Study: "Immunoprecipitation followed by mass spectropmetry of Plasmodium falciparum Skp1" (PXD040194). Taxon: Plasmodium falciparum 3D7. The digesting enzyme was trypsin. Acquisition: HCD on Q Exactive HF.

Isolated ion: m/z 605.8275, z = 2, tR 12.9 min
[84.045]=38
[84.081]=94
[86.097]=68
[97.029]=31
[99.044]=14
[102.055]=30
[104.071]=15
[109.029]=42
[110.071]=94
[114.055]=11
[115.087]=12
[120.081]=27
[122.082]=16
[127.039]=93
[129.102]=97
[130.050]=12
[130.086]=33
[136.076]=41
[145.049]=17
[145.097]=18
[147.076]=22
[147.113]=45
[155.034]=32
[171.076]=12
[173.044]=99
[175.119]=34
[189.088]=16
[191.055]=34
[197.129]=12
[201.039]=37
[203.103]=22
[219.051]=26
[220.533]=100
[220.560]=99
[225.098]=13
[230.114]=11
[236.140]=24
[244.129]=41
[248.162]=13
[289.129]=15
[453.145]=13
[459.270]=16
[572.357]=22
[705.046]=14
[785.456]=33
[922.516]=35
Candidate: KC(cam)HNVIGNIR
Est. probability: 98%
Also possible: none in contention
Mods: carbamidomethylation on C2
Calculated monoisotopic mass: 1209.6401 Da
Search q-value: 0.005
Source protein: High molecular weight rhoptry protein 2 (RhopH2, C0H571)
Species: Plasmodium falciparum
Order taken from the database: K1-C2, N4-V5, G7-I9
Fragment ions: imm(K-NH3) (84.08); imm(L/I) (86.10); imm(H) (110.07); y1+ (175.12); b2+ (289.13); y4+ (459.27); y5+ (572.36); y7+ (785.46); y8+ (922.52)